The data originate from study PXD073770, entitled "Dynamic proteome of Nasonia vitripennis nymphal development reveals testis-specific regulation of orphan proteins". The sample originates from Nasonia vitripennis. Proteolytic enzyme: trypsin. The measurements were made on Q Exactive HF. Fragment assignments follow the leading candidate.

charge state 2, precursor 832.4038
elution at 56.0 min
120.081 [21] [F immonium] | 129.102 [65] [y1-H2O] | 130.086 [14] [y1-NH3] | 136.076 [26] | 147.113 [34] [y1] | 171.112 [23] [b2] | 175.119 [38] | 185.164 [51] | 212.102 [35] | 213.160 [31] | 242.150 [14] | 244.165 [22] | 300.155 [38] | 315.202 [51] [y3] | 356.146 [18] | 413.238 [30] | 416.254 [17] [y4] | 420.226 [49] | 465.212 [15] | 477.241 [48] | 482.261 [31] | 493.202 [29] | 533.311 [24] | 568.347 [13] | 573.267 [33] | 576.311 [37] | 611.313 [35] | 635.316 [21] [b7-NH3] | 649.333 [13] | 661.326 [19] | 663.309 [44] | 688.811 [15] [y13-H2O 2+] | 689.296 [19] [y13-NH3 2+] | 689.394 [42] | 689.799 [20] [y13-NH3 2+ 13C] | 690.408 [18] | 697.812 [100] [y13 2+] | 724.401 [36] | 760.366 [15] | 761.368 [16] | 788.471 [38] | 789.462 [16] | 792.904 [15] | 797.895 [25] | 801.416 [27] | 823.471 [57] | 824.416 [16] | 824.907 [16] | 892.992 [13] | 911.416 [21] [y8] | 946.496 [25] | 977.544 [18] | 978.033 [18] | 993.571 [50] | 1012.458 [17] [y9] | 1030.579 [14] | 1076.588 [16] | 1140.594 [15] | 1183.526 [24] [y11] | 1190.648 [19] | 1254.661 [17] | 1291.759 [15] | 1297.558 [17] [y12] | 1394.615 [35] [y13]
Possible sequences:
* LGVPNGNTGC(+57.02)MFTPAK - 99%
Mods: carbamidomethylation on C10
Formula: C71H114N20O22S2
Calculated monoisotopic mass: 1662.7858 Da
Matched intensity: 29%
Backbone bonds with an ion: 9 of 15
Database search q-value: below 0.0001
Observed mass: 1662.793 Da
Residues whose order the peaks leave open: L1-G2, G6-N7, G9-F12, P14-A15